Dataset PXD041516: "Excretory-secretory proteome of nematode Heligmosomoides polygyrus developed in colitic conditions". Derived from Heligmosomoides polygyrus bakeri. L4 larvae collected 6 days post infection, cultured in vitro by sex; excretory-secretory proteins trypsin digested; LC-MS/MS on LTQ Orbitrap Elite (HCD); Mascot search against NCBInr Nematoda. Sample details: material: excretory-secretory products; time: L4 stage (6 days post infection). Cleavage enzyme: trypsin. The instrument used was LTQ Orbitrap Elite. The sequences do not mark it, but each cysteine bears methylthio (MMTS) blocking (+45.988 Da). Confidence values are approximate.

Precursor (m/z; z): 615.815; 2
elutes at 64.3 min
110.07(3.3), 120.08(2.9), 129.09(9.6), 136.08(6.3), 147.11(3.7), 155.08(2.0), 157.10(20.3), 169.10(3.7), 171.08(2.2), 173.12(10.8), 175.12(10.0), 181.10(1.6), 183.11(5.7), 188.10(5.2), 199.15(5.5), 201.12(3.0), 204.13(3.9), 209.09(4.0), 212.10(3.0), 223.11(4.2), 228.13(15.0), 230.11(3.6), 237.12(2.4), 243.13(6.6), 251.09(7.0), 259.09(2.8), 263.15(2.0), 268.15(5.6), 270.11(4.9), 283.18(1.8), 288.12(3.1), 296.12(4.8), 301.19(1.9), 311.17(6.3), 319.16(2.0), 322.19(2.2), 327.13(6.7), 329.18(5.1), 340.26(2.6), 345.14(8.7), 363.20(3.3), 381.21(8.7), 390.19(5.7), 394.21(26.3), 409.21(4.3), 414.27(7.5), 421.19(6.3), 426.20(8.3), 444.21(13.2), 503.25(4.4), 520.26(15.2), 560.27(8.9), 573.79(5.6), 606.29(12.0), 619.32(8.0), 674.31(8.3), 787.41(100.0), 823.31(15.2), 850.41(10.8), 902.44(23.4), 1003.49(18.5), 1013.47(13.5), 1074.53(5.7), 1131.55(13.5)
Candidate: VGATDPAVVMDR
How sure: 90%
Alternative assignments: none
Modifications: none
Molecular formula: C51H87N15O18S
Monoisotopic mass: 1229.6074 Da
Matched intensity: 60%
Neutral mass: 1229.615 Da
Order not shown by the fragments: P6-A7, M10-D11
Peaks accounted for:
110.07(3.3) = unassigned, 120.08(2.9) = unassigned, 129.09(9.6) = unassigned, 136.08(6.3) = unassigned, 147.11(3.7) = unassigned, 155.08(2.0) = unassigned, 157.10(20.3) = b2, 169.10(3.7) = PA internal, 171.08(2.2) = unassigned, 173.12(10.8) = unassigned, 175.12(10.0) = y1, 181.10(1.6) = unassigned, 183.11(5.7) = unassigned, 188.10(5.2) = unassigned, 199.15(5.5) = VV internal, 201.12(3.0) = unassigned, 204.13(3.9) = unassigned, 209.09(4.0) = unassigned, 212.10(3.0) = GAT-18 internal, 223.11(4.2) = unassigned, 228.13(15.0) = b3, 230.11(3.6) = GAT internal, 237.12(2.4) = unassigned, 243.13(6.6) = unassigned, 251.09(7.0) = unassigned, 259.09(2.8) = unassigned, 263.15(2.0) = unassigned, 268.15(5.6) = unassigned, 270.11(4.9) = ATD-18 internal, 283.18(1.8) = unassigned, 288.12(3.1) = ATD internal, 296.12(4.8) = unassigned, 301.19(1.9) = a4, 311.17(6.3) = b4-18, 319.16(2.0) = unassigned, 322.19(2.2) = unassigned, 327.13(6.7) = unassigned, 329.18(5.1) = b4, 340.26(2.6) = unassigned, 345.14(8.7) = GATD internal, 363.20(3.3) = unassigned, 381.21(8.7) = unassigned, 390.19(5.7) = unassigned, 394.21(26.3) = y7^2, 409.21(4.3) = unassigned, 414.27(7.5) = unassigned, 421.19(6.3) = y3, 426.20(8.3) = b5-18, 444.21(13.2) = b5, 503.25(4.4) = unassigned, 520.26(15.2) = y4, 560.27(8.9) = unassigned, 573.79(5.6) = unassigned, 606.29(12.0) = unassigned, 619.32(8.0) = y5, 674.31(8.3) = unassigned, 787.41(100.0) = y7, 823.31(15.2) = unassigned, 850.41(10.8) = unassigned, 902.44(23.4) = y8, 1003.49(18.5) = y9, 1013.47(13.5) = unassigned, 1074.53(5.7) = y10, 1131.55(13.5) = y11